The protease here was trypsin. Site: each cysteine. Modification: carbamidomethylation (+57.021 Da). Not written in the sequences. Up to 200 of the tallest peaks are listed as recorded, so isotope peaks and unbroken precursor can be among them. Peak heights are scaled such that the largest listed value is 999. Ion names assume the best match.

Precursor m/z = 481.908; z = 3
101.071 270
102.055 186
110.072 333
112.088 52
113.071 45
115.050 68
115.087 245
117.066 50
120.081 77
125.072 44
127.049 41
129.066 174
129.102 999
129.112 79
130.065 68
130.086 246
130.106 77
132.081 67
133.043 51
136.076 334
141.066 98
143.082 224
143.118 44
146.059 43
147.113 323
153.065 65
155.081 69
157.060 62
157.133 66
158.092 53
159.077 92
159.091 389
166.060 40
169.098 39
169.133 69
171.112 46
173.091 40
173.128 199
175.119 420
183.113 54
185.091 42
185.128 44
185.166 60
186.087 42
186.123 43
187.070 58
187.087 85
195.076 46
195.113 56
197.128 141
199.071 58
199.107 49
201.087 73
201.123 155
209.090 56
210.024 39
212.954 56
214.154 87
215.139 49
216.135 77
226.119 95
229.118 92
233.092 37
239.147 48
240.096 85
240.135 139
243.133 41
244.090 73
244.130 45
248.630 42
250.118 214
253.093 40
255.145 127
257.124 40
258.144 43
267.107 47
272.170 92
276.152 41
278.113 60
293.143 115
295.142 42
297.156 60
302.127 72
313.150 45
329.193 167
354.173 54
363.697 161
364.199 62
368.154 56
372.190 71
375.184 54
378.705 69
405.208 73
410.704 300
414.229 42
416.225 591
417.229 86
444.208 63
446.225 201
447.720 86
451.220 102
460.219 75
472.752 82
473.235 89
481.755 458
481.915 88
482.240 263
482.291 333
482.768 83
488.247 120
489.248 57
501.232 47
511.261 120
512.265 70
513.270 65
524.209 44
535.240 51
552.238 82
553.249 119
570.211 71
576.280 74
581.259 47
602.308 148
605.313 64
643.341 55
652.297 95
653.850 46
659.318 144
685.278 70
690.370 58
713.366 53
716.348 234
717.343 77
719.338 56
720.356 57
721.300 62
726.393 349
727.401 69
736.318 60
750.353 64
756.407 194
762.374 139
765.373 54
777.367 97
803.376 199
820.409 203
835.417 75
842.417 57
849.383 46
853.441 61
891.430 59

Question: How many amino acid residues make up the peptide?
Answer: Residue count: 13.

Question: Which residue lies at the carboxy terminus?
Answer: Arginine, symbol R.

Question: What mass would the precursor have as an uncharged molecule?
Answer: 1442.702 Da = 3 × (m/z − 1.00728).

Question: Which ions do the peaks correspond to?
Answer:
y4	416.225
y1	175.119
immonium W	159.091
immonium Q	101.071
y7	716.348
y8	803.376
y5	602.308
y6	659.318
b2-NH3	240.135
y2-NH3	255.145
y5-NH3++	293.143
y2	272.170
y4 isotope	417.229
immonium R	129.112
b2-H2O++	120.081
b8	842.417
y1-NH3	158.092
immonium R-NH3	112.088
b2-H2O	239.147
b4-NH3++	248.630

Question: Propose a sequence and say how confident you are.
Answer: KQQQQSGGWGSPR - 99%

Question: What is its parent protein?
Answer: Leucine-rich repeat and calponin homology domain-containing protein 4 (Lrch4, Q921G6), residues 417 to 429 (shared; other genes: 2).